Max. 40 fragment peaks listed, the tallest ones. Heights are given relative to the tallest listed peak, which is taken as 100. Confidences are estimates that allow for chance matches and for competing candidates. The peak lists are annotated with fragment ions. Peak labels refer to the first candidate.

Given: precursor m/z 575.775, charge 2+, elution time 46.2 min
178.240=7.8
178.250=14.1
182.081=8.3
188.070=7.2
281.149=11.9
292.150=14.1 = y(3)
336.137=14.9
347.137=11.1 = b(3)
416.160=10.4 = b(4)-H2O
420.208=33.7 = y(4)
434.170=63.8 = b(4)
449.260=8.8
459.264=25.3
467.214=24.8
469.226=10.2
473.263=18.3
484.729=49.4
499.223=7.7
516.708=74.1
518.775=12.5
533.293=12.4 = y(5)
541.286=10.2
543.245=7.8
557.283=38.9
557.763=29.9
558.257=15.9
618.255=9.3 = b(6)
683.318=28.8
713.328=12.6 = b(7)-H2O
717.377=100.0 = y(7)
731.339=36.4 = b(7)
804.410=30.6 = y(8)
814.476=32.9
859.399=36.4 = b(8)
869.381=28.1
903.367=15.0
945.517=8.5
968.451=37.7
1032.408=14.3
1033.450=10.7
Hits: {"SMQSPSLQSSV": "almost certain"}
PTMs: none
Calculated monoisotopic mass: 1149.5336 Da
Matched intensity: 39%
Cleavages seen: 5 of 10
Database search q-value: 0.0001
Residues the ladder does not order: S1-Q3, P5-S6, S9-V11

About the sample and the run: This one is from Homo sapiens. Conditions of this sample: material: CD34-enriched hematopoietic progenitor cells from mobilized blood; clinical group: benign (no hematological malignancy); extract: HLA class I peptides (W6/32 immunoaffinity); method: nano-LC-MS/MS, Orbitrap Fusion Lumos, CID, positive. The peptides went into the measurement without being digested by a protease. Spectra were acquired by CID fragmentation.